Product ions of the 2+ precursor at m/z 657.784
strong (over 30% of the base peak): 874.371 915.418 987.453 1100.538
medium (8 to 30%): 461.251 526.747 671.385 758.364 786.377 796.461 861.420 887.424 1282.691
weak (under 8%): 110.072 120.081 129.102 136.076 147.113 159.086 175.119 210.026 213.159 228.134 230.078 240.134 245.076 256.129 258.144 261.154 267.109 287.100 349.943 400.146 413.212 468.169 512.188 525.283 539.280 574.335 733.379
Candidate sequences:
#1 (fo)-LRDPFEEHED | very low
Ions assigned:
915.42	b7
887.42	a7
786.38	b6
526.75	b8++
413.21	b3
110.07	Imm-H
400.15	y3
120.08	Imm-F
245.08	y2-H2O

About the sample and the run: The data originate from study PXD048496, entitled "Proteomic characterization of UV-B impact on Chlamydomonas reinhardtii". Source species: Chlamydomonas reinhardtii. Conditions of this sample: material: cells, membrane-enriched pellet; treatment: UV-B; time: 16 h; medium: High Salt Medium. The protease here was trypsin. The spectra were recorded on Q Exactive HF.